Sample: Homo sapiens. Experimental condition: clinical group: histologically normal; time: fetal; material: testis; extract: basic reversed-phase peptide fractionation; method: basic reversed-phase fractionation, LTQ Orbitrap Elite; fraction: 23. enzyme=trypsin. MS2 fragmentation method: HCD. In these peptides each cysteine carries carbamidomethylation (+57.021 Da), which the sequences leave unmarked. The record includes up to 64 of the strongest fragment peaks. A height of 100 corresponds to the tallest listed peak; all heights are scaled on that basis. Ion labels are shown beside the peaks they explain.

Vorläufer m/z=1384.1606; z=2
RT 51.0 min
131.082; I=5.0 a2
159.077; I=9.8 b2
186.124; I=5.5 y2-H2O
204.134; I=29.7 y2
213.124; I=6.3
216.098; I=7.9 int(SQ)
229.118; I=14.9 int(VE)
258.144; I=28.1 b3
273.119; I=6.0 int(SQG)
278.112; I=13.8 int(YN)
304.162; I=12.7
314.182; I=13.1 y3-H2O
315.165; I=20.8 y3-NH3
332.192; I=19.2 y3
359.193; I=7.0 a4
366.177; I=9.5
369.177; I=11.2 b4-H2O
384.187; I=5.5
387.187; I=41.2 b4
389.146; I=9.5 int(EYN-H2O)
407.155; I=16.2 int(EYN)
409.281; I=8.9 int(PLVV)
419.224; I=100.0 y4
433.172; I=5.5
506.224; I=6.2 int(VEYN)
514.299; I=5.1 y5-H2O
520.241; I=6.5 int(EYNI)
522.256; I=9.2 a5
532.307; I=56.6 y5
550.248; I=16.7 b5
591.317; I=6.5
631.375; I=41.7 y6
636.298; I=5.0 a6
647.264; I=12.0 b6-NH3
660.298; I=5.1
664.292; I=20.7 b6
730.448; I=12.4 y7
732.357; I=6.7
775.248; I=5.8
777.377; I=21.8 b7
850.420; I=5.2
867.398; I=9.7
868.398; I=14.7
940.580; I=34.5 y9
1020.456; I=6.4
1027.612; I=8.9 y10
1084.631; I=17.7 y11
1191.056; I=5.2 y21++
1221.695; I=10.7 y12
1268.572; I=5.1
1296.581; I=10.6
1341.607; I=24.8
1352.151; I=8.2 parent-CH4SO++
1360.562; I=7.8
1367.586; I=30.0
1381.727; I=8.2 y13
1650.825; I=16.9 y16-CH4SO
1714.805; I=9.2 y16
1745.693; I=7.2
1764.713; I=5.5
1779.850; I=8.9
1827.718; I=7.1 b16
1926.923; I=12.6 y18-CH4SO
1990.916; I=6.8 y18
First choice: SAVEYNIFEGM(+15.99)ECHGSPLVVISQGK 0.99
PTMs: oxidation on M11 | Calculated mass: 2766.2993 Da | Error: +2.7 ppm | Matched intensity: 78% | Backbone bonds with an ion: 18 of 24 | Protein match: Dihydropyrimidinase-related protein 1 (CRMP1, Q14194) | Location: 427-451 | Observed mass: 2766.307 Da | Order taken from the database: S1-A2, F8-E9, G10-E12, P17-L18, G24-K25